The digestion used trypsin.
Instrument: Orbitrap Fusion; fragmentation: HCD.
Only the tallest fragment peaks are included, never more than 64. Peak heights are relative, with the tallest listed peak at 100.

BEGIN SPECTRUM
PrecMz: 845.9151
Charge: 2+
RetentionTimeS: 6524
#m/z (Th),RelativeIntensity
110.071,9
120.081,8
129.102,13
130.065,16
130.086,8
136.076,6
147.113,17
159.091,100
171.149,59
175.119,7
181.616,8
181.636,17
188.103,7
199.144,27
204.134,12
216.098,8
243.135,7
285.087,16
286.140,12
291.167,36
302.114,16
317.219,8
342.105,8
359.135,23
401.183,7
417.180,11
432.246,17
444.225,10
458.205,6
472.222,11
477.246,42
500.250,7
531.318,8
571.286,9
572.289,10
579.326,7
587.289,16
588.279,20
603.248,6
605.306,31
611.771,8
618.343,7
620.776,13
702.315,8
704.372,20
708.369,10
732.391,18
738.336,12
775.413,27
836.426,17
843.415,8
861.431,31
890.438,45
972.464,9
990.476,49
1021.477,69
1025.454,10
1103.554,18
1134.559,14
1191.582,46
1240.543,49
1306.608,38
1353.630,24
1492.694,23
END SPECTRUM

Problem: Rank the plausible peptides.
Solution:
* VVWDGLMDAVQWSGK (0.99)

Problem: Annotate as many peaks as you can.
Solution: y1-H2O (129.102) | y1-NH3 (130.086) | y1 (147.113) | immonium W (159.091) | a2 (171.149) | b2 (199.144) | y2 (204.134) | DGL internal (286.140) | y3 (291.167) | WD internal (302.114) | WDG internal (359.135) | VWD internal (401.183) | DGLM internal (417.180) | VWDG internal (458.205) | WDGL internal (472.222) | y4 (477.246) | b4 (500.250) | y5-H2O (587.289) | y5-NH3 (588.279) | y5 (605.306) | y6 (704.372) | y13-NH3++ (738.336) | y7 (775.413) | y8 (890.438) | y9 (1021.477) | y10 (1134.559) | y11 (1191.582) | y12 (1306.608) | y13 (1492.694)

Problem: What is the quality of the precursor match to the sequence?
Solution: Computed m/z 845.9165, giving -1.7 ppm error.